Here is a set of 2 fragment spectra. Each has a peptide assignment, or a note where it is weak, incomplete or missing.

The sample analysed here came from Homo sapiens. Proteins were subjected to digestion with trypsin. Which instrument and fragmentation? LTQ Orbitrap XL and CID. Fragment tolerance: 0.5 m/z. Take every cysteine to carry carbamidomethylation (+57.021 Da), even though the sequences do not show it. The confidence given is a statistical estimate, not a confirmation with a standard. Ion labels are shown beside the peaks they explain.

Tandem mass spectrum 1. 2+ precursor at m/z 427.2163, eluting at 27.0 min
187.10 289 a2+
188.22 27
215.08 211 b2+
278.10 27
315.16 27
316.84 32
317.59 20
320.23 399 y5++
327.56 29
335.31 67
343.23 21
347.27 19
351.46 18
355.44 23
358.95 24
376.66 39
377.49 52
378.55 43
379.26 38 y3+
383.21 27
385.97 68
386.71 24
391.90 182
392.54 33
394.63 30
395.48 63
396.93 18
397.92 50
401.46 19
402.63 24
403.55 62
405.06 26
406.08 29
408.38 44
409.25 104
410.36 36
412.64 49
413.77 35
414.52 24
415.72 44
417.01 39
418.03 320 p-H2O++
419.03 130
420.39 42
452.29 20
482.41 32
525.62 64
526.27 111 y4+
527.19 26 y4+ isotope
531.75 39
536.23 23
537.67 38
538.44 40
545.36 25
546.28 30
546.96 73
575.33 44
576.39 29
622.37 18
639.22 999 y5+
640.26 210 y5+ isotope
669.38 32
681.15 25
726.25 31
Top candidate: TILM(ox)M(ox)GR (55%); alternatively another sequence or form (45%)

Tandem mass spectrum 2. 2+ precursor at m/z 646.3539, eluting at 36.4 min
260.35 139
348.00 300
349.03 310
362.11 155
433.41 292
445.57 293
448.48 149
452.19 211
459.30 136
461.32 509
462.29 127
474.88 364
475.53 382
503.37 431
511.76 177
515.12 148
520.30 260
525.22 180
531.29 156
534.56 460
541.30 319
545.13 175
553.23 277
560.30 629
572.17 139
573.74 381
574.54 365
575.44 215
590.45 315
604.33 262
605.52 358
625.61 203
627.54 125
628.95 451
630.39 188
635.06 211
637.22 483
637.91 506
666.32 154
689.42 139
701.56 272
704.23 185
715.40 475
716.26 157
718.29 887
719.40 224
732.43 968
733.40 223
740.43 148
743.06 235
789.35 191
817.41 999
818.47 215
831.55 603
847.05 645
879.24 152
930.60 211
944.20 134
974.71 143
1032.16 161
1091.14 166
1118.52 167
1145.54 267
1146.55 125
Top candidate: unassigned